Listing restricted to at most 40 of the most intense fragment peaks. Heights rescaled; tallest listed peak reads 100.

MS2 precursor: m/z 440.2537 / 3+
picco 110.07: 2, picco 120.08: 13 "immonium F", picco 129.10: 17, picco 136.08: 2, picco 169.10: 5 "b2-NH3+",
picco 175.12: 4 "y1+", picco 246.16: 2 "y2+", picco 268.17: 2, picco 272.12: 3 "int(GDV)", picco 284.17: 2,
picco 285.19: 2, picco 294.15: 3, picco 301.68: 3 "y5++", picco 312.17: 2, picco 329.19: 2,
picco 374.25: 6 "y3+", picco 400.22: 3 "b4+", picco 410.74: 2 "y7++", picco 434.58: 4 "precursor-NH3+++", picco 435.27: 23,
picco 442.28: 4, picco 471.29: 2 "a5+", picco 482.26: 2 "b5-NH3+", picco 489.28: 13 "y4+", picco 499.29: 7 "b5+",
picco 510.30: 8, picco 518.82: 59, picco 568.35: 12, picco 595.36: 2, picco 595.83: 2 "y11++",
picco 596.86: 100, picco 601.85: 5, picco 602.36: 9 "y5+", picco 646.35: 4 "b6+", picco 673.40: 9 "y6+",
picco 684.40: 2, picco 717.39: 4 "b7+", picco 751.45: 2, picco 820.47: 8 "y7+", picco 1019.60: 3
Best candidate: KGDVVFALDKAR
Confidence: 0.98
Could also be: none close
Modified residues: none
Calculated monoisotopic mass: 1317.7405 Da
Precursor mass error: -0.9 ppm
Matched intensity: 29%
Cleavages seen: 9 of 11
Protein match: DNA primase (dnaG, B2UM01)
Organism: Akkermansia muciniphila
Neutral mass: 1317.739 Da
Order not shown by the fragments: G2-V4
Likely also present: KGVPVRLEIGPR, 3+, precursor 440.94. Ions: 285.19 = b3+, 329.19 = y3+, 442.28 = y4+, 684.40 = y6+

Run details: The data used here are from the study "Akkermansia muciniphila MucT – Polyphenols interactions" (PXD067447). Derived from Akkermansia muciniphila ATCC BAA-835. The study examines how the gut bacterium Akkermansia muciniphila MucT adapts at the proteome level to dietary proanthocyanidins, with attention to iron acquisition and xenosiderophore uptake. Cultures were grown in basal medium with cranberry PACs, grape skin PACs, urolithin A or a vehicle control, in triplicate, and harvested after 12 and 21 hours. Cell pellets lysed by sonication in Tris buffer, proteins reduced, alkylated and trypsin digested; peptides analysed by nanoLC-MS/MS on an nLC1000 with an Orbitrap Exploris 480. The sample: strain: MucT (ATCC BAA-835); material: cells; medium: basal medium; treatment: vehicle control; time: 21 h. Cleaved with trypsin. Peptides were fragmented with HCD and the spectra were recorded on Orbitrap Exploris 480.